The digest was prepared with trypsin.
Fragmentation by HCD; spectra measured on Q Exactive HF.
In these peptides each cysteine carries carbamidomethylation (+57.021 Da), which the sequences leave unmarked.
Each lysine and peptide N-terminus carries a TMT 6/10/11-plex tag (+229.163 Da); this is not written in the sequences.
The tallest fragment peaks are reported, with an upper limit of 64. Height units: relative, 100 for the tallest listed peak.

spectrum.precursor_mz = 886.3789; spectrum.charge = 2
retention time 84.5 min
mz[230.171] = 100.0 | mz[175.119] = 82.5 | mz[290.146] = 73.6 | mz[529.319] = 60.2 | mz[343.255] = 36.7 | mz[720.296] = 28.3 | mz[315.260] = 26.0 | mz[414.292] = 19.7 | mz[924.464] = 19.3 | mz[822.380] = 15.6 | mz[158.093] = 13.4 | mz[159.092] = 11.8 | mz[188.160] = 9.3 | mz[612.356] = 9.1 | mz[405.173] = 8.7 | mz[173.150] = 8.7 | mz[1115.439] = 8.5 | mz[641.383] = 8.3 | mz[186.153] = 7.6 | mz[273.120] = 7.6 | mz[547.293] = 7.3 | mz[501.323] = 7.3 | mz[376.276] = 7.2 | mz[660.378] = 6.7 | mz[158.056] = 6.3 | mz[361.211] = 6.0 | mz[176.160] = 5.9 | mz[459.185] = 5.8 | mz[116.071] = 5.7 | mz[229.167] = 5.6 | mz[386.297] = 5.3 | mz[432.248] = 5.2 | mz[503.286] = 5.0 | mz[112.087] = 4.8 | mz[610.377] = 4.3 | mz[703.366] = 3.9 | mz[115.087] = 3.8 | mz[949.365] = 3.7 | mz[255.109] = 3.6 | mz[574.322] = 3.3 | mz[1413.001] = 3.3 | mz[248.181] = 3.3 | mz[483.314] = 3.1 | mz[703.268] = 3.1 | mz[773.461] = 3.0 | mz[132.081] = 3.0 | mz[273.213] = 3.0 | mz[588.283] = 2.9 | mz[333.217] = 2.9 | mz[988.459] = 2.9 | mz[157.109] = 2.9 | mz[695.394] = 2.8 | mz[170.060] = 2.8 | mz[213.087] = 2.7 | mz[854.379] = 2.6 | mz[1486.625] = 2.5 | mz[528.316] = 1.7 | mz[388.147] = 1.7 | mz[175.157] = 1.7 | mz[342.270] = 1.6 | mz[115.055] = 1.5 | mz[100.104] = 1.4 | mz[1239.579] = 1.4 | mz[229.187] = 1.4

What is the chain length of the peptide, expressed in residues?
Its length is 13 residues.

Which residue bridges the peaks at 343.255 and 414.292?
The match is alanine (A): gap 71.037, residue mass 71.037.

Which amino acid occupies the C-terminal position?
It is arginine (R).

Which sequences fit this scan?
LADM[+15.9949]M[+15.9949]GGDWEDDR
Probability correct: 0.99
Runners-up: none in contention

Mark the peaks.
230.171 [cleaved tag]; 175.119 [y1]; 290.146 [y2]; 529.319 [b3]; 343.255 [b1]; 720.296 [y5]; 315.260 [a1]; 414.292 [b2]; 158.093 [y1-NH3]; 159.092 [Imm-W]; 612.356 [b4-CH4SO]; 405.173 [y3]; 273.120 [y2-NH3]; 501.323 [a3]; 386.297 [a2]; 112.087 [Imm-R-NH3]; 949.365 [y8]; 703.268 [y5-NH3]; 988.459 [b8-CH4SO]; 157.109 [y1-H2O]; 854.379 [precursor-CH4SO++]; 388.147 [y3-NH3]

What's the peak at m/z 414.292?
The peak at m/z 414.292 is the ion b2, which here means the first 2 residues (LA), charge 1+.

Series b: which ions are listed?
b1, b2 and b3.

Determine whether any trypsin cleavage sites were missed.
No.

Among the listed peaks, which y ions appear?
y1, y2, y3, y5 and y8.